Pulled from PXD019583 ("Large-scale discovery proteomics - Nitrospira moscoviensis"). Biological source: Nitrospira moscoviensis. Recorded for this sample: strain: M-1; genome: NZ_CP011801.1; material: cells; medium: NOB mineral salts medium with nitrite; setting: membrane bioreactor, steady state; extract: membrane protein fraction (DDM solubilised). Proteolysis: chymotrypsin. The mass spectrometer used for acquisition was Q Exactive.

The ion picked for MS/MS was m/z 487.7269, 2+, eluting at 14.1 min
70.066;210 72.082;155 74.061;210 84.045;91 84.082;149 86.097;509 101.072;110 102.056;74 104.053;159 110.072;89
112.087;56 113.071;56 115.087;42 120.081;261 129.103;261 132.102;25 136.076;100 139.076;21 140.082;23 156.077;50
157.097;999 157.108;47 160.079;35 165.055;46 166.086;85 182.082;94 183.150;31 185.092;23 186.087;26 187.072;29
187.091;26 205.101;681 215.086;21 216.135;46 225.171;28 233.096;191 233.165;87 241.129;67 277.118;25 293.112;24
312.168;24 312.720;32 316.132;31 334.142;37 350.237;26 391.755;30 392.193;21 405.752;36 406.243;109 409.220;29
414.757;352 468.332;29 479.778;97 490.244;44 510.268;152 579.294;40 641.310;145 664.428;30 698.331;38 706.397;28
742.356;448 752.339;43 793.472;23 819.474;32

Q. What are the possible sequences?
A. TMTMTRAY (0.99)

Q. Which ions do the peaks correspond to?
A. {"182.082": "y1", "409.220": "y3", "510.268": "y4", "641.310": "y5", "742.356": "y6", "233.096": "b2", "334.142": "b3", "392.193": "y3-17", "215.086": "b2-18", "316.132": "b3-18", "74.061": "a1", "205.101": "a2", "490.244": "int TMTR", "104.053": "immonium M", "112.087": "immonium R-17", "136.076": "immonium Y"}

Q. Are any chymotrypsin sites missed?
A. None present.

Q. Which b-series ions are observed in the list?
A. b2 and b3.

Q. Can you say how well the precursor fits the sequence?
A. Expected m/z 487.7253; deviation +3.2 ppm.

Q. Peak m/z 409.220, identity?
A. For m/z 409.220, the assignment is y3: the last 3 residues (RAY), charge 1+.